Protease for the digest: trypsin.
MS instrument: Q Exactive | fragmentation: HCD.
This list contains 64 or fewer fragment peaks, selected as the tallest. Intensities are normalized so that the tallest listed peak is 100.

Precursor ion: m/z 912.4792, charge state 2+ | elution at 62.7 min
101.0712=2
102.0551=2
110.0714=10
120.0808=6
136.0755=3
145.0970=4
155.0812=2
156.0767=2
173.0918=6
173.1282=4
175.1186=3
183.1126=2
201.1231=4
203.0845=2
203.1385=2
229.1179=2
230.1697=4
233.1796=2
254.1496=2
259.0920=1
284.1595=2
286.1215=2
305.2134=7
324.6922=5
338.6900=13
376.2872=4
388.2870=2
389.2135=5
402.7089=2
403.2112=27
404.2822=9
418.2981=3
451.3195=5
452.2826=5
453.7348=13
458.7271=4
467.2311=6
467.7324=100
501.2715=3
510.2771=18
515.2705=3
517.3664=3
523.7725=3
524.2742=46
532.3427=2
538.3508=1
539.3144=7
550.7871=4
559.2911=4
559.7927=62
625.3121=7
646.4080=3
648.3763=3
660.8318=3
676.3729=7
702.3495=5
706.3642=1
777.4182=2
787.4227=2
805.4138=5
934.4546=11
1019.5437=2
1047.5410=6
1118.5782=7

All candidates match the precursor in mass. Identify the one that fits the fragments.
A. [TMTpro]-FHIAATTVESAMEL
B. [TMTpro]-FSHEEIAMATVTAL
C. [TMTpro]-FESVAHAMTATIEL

[TMTpro]-FSHEEIAMATVTAL, listed as B.

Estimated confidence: 99%
Fragment ions: y2 +AL 203.14, y8 777.42, y10 +EI 1019.54, b1 +[TMTpro]-F 452.28, b2 +S 539.31, b3 +H 676.37, b4 +E 805.41, b5 +E 934.45, b6 +I 1047.54, b7 +A 1118.58, b7(2+) 559.79, b8(2+) +M 625.31, b9(2+) +A 660.83, b7-H2O(2+) 550.79, b10-H2O(2+) 702.35, a3 648.38, E immonium 102.06, H immonium 110.07, F immonium 120.08, cleaved tag 305.21